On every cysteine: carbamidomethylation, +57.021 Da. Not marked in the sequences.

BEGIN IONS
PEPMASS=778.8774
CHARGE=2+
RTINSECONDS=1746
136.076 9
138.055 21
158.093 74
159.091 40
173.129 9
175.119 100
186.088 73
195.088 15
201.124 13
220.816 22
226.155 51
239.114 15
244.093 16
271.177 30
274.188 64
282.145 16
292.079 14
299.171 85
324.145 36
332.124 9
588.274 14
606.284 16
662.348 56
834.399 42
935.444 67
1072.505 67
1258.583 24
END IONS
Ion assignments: 175.119 = y1+ | 274.188 = y2+ | 662.348 = y6+ | 834.399 = y8+ | 935.444 = y9+ | 1072.505 = y10+ | 1258.583 = y11+ | 186.088 = b2+ | 299.171 = b3+ | 282.145 = b3-NH3+ | 158.093 = a2+ | 271.177 = a3+ | 239.114 = internal-HT | 324.145 = internal-WH | 159.091 = imm(W)
Proposed sequence: NALWHTGDTASQ[Deamidated]VR
Est. probability: 0.95
Modifications: deamidation on Q12; Formula: C66H101N21O23; Intensity explained: 79%; Protein's organism: Equus caballus; Precursor neutral mass: 1555.740 Da; Order not fixed by the main ion series: N1-A2, G7-D8, T9-Q12

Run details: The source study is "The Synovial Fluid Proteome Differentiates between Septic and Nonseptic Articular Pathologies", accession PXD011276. Derived from Equus caballus. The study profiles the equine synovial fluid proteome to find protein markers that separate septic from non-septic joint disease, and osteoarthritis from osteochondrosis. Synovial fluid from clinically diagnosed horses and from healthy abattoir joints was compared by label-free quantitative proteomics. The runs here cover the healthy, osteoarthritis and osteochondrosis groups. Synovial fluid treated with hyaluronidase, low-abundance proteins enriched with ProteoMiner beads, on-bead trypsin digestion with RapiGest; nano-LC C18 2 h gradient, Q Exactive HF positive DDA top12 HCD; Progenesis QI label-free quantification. Experimental condition: material: synovial fluid; health: osteochondrosis; extract: ProteoMiner low-abundance protein enrichment, on-bead tryptic digest. The proteins were cleaved with trypsin.